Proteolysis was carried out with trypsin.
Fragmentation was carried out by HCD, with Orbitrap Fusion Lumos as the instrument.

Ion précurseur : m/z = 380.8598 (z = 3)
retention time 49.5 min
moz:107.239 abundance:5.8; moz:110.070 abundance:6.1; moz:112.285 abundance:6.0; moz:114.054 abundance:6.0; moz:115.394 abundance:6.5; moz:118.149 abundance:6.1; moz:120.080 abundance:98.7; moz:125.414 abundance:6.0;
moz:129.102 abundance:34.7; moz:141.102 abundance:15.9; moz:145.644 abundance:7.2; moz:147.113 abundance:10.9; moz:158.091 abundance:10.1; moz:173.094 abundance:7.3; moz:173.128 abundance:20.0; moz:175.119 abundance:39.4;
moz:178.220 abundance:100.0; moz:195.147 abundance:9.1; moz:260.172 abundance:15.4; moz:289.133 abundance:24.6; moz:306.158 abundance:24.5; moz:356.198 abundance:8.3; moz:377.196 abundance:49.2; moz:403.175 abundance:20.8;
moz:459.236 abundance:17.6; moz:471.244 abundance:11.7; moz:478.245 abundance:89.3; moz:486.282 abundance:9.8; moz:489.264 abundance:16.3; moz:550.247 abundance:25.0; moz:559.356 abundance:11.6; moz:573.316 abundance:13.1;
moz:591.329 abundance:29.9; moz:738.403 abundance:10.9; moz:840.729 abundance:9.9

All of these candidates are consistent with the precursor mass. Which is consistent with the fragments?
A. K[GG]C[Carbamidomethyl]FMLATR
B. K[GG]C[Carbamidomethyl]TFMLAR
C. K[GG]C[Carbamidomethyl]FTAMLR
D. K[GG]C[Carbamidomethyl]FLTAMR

The answer is K[GG]C[Carbamidomethyl]FLTAMR, option D. Matched b and y ions by option: 5 for A, 3 for B, 5 for C and 8 for D.

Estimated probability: 0.99
Assignments: 120.080: immonium F, 158.091: y(1)-NH3, 173.094: internal TA, 175.119: y(1), 289.133: y(2)-NH3, 306.158: y(2), 377.196: y(3), 403.175: b(2), 478.245: y(4), 550.247: b(3), 573.316: y(5)-H2O, 591.329: y(5), 738.403: y(6)